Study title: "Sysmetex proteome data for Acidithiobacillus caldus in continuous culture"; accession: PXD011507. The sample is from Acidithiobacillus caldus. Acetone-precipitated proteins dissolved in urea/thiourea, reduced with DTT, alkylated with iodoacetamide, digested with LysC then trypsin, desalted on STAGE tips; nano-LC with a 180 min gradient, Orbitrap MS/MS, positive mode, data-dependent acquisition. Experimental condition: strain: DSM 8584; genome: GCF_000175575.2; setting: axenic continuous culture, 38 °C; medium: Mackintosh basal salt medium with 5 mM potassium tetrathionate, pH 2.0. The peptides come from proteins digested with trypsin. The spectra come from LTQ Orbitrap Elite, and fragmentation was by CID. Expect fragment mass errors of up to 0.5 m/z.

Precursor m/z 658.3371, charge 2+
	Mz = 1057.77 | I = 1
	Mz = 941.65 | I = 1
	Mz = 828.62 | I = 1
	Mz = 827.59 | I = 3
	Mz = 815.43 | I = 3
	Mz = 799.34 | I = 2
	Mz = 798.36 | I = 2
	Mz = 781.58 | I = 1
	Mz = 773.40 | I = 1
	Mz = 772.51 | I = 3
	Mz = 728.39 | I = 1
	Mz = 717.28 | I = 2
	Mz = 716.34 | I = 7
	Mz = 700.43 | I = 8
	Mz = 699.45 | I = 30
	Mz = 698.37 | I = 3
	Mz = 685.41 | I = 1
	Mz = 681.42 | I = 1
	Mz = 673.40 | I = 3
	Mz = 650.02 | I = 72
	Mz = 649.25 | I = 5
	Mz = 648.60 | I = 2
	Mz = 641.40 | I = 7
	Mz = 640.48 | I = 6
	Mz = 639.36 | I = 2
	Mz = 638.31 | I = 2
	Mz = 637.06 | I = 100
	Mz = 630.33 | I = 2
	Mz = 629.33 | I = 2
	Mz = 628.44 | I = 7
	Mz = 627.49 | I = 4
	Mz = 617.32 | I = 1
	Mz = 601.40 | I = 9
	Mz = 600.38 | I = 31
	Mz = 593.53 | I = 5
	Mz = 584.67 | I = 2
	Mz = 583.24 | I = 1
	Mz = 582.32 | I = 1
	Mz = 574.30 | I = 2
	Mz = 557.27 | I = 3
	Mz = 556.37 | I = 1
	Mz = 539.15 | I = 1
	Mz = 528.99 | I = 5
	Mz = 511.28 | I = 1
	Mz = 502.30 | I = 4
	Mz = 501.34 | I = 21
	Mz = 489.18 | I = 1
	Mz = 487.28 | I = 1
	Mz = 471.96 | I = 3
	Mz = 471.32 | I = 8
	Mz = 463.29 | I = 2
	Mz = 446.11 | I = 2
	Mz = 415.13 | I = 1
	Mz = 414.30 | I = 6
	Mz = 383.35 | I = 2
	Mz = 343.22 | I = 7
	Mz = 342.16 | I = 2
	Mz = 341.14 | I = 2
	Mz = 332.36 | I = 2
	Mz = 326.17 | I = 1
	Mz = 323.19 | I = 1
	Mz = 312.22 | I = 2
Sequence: (carb)-SEDNKVVSAPAR - probable, 90%
Monoisotopic mass: 1314.6528 Da; Matched intensity: 37%; Bond coverage: 8 of 11; Organism: Acidithiobacillus caldus; Residues the ladder does not order: D3-N4, P10-R12
Annotated peaks:
* 600.38 = y6
* 699.45 = y7
* 501.34 = y5
* 601.40 = y6 M+1
* 700.43 = y7 M+1
* 471.32 = y9++ or b4-H2O
* 343.22 = y3
* 716.34 = b6
* 414.30 = y4
* 528.99 = y10++
* 593.53 = y11++
* 502.30 = y5 M+1
* 827.59 = y8
* 815.43 = b7
* 698.37 = b6-H2O
* 717.28 = b6 M+1
* 415.13 = y4 M+1
* 828.62 = y8 M+1